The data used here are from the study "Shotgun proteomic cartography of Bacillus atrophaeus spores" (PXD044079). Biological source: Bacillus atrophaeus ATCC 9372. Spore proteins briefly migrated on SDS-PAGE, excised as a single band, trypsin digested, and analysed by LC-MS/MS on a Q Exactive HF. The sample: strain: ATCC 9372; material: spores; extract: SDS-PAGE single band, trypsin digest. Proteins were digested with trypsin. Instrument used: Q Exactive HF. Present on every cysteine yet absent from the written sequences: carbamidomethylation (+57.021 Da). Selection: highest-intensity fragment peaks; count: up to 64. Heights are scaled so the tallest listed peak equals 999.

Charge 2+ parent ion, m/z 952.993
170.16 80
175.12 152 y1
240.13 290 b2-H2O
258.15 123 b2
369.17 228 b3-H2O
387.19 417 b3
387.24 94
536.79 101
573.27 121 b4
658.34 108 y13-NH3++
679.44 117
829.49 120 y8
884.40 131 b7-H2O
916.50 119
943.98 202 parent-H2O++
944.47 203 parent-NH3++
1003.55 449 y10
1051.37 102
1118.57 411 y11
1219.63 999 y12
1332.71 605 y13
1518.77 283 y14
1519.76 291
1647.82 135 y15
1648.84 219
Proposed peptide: EKEWLTDSSLNGSGLLR 99%
Mods: none
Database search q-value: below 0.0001
Organism: Bacillus atrophaeus
Observed mass: 1903.971 Da